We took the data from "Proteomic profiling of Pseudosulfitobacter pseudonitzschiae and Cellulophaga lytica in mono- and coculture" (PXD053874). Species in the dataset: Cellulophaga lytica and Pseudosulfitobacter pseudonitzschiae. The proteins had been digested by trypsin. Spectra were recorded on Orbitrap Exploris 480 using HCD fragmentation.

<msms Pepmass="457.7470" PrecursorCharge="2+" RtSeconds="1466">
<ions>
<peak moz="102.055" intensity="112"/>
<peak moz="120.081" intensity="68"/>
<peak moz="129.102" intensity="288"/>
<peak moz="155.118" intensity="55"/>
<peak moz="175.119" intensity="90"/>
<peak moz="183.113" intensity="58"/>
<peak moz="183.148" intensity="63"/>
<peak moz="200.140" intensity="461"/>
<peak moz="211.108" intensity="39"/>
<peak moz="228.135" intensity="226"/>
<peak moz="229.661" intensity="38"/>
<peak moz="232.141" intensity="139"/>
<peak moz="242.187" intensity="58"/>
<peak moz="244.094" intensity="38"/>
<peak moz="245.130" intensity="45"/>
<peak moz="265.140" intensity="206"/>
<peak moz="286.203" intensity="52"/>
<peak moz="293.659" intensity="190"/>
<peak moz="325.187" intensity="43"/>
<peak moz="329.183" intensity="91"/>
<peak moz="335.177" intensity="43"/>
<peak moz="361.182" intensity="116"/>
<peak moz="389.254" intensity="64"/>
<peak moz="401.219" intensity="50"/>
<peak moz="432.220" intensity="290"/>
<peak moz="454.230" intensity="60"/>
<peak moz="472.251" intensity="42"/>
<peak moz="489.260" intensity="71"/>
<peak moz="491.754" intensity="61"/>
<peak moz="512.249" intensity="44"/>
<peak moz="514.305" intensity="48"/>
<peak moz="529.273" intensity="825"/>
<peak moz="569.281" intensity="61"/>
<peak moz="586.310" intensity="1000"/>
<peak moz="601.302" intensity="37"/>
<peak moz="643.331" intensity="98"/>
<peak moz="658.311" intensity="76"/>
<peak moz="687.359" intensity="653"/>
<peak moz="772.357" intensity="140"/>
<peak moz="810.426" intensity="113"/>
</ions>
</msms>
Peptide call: NLTPWQR (confidence 0.98)
Mods: none | Chemical formula: C41H63N13O11 | Theoretical neutral mass: 913.4770 Da | Precursor mass error: +2.7 ppm | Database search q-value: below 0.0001 | From protein: Acetyl-coenzyme A carboxylase carboxyl transferase subunit alpha (accA, F0RH11) | Taxon: Cellulophaga lytica | Neutral mass: 913.479 Da | Order not fixed by the main ion series: N1-L2, W5-Q6
Peak annotations: {"y4": 586.310, "y5": 687.359, "a2": 200.140, "b2": 228.135, "y4(2+)": 293.659, "b3": 329.183, "y1": 175.119, "y3": 489.260, "y4-17": 569.281, "y5-18(2+)": 335.177, "b2-17": 211.108}
Another precursor seems to contribute: IKFPINEPAEGR [z=3] - y2 232.141, b2 242.187, y3 361.182, b3 389.254, y4 432.220, y5 529.273, y7 772.357